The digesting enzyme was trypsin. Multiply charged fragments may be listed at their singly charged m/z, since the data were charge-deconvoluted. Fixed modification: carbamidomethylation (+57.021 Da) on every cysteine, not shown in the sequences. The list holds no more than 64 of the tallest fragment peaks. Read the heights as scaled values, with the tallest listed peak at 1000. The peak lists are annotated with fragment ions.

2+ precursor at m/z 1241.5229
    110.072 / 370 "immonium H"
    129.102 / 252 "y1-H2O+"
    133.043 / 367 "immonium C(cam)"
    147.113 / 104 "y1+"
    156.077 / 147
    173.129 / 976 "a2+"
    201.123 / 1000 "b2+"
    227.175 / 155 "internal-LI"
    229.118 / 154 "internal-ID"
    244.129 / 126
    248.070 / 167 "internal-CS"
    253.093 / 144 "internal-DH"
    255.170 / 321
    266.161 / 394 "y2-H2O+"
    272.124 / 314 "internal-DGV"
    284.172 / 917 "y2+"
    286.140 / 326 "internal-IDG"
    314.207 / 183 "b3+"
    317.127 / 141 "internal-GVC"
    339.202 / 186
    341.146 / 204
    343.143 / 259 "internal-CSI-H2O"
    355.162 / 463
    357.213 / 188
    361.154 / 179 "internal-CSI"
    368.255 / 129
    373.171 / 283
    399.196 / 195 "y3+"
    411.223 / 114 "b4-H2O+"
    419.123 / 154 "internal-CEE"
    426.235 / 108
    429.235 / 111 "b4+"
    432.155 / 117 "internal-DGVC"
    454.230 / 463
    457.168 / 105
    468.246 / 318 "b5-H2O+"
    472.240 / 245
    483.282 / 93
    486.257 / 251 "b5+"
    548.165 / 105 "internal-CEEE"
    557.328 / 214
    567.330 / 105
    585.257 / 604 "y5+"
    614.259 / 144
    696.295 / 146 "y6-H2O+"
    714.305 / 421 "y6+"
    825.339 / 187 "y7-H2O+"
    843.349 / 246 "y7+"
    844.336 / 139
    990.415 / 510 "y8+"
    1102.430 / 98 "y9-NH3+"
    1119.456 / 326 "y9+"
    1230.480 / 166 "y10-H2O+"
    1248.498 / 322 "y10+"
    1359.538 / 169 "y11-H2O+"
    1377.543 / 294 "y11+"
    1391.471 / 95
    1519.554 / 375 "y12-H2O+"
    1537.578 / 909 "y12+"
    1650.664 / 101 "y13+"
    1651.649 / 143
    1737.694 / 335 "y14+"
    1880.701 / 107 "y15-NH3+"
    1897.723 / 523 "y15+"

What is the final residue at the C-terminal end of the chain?
K (lysine).

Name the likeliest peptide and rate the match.
SLIDGVCSICEEEFEEGEDHK
Assignment confidence: almost certain